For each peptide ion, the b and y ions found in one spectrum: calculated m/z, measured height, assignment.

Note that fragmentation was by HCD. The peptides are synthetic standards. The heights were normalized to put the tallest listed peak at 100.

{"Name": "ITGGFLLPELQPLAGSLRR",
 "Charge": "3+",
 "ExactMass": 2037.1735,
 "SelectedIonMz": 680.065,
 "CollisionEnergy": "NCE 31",
 "mass_to_charge": [668.888, 912.528, 725.430, 781.972, 963.052, 215.139, 855.507, 884.017, 476.250, 589.334, 555.841, 175.119, 869.532, 329.182, 1336.770, 435.269, 702.419, 620.362, 499.299, 659.395, 997.590, 1110.674, 928.514, 588.358],
 "int": [100, 88, 40, 38, 37, 13, 12, 11, 8, 6, 6, 4, 3, 2, 2, 2, 2, 1, 1, 1, 1, 1, 1, 1],
 "annotation": ["y12++", "y17++", "y13++", "y14++", "y18++", "b2+", "y15++", "y16++", "b5+", "b6+", "y10++", "y1+", "y8+", "b4+", "y12+", "y8++", "b7+", "y11++", "y9++", "y6+", "y9+", "y10+", "b9+", "y5+"]}

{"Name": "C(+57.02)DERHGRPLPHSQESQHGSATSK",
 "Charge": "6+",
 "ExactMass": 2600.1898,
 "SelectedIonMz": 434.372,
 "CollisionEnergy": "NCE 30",
 "mass_to_charge": [550.283, 561.267, 147.113, 516.241, 234.145, 524.248, 335.193, 493.262, 567.262, 344.175, 596.273, 678.323, 623.787, 451.720, 416.193, 406.230, 276.065],
 "int": [100, 59, 54, 50, 50, 43, 39, 35, 30, 29, 27, 19, 19, 19, 16, 16, 15],
 "annotation": ["y6+", "b9++", "y1+", "y10++", "y2+", "b13+++", "y3+", "y5+", "b14+++", "y7++", "b15+++", "b11++", "y12++", "y9++", "y12+++", "y4+", "b2+"]}

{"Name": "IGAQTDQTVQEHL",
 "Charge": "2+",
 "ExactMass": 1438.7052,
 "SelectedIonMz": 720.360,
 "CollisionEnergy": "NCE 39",
 "mass_to_charge": [269.161, 171.113, 526.262, 398.203, 242.150, 625.330, 726.378, 1070.511, 969.464, 854.437, 370.208, 586.283, 1326.628, 1308.618, 132.102],
 "int": [100, 71, 26, 25, 22, 20, 16, 16, 13, 7, 5, 3, 3, 1, 1],
 "annotation": ["y2+", "b2+", "y4+", "y3+", "b3+", "y5+", "y6+", "y9+", "y8+", "y7+", "b4+", "b6+", "y12+", "b12+", "y1+"]}